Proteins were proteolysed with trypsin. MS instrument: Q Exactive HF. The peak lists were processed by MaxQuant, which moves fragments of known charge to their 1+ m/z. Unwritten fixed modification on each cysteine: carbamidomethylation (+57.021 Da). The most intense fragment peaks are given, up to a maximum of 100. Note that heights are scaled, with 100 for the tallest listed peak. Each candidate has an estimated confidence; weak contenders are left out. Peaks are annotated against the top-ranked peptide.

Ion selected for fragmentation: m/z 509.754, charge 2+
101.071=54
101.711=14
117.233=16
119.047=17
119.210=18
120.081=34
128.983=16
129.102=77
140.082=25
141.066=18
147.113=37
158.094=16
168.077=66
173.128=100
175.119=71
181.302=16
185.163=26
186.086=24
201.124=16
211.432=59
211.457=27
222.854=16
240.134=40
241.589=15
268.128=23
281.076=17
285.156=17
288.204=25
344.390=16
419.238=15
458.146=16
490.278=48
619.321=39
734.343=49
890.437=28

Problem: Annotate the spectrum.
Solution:
- y1 +R, 175.12
- y2 +L, 288.20
- y3 +M, 419.24
- y4 +A, 490.28
- y5 +E, 619.32
- y6 +D, 734.34
- y8 +GV, 890.44
- b2 +QG, 186.09
- b3 +V, 285.16
- b2-H2O, 168.08
- b3-NH3, 268.13
- a1, 101.07
- a2, 158.09

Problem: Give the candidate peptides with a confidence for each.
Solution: QGVDEAMLR - 0.99

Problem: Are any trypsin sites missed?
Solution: None.

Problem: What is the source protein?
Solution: ArsC family reductase (arsC1, Q0KA03), residues 36 to 44.